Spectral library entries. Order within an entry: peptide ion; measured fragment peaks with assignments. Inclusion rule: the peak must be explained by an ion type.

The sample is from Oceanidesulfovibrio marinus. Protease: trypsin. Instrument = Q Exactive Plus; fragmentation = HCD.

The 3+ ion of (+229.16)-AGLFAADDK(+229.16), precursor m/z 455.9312
115.087 / 11 AA-CO internal, 120.081 / 80 imm F, 143.081 / 10 AA internal, 159.076 / 9 AD-CO internal, 187.071 / 13 AD internal, 191.118 / 2 FA-CO internal,
203.066 / 4 DD-CO internal, 219.112 / 4 FA internal, 230.170 / 42 cleaved tag, 231.061 / 4 DD internal, 258.109 / 4 AAD internal, 273.212 / 2 a1,
301.207 / 5 b1, 302.098 / 3 ADD internal, 303.667 / 2 y3^2, 358.228 / 16 b2, 376.275 / 67 y1, 443.317 / 18 a3,
471.312 / 86 b3, 491.302 / 60 y2, 588.318 / 7 y3-H2O, 590.386 / 15 a4, 606.329 / 67 y3, 618.381 / 100 b4,
659.357 / 4 y4-H2O, 661.423 / 6 a5, 677.366 / 24 y4, 689.418 / 45 b5, 748.401 / 5 y5, 760.453 / 2 b6
How sure: very strong